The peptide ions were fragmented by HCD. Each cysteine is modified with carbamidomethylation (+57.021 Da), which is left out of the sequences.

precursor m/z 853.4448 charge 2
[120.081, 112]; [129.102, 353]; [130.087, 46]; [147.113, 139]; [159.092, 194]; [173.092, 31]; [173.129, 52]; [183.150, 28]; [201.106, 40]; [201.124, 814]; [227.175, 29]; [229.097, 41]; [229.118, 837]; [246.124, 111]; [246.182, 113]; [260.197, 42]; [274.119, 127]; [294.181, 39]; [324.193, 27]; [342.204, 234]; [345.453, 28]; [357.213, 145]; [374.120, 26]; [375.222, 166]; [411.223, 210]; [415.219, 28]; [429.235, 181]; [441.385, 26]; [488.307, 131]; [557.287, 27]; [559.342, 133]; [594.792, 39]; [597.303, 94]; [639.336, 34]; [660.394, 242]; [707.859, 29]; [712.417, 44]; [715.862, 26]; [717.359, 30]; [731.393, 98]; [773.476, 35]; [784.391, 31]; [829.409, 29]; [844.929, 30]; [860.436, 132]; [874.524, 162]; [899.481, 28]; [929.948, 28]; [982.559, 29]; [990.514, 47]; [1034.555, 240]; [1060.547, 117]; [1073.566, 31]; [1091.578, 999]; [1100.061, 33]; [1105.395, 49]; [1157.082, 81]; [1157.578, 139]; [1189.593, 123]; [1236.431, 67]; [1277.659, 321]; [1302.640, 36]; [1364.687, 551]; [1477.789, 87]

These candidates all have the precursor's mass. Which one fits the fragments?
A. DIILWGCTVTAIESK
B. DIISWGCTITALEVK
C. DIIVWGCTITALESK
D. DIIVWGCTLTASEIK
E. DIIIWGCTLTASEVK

Best fit: B

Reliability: 0.99
Fragment matches: y10 = 1091.578; b2 = 229.118; a2 = 201.124; y12 = 1364.687; y1-H2O = 129.102; y11 = 1277.659; y6 = 660.394; y9 = 1034.555; b3 = 342.204; b4-H2O = 411.223; W immonium = 159.092; b4 = 429.235; y3 = 375.222; y8 = 874.524; y3-H2O = 357.213; y1 = 147.113; y5 = 559.342; y4 = 488.307; int(SW) = 274.119; y2 = 246.182; int(SW-CO) = 246.124; b5-H2O = 597.303; y1-NH3 = 130.087; y7 = 773.476; y11^2 = 639.336; int(TA) = 173.092; y10-H2O = 1073.566; precursor-NH3^2 = 844.929; int(II) = 227.175; int(TALE) = 415.219; b3-H2O = 324.193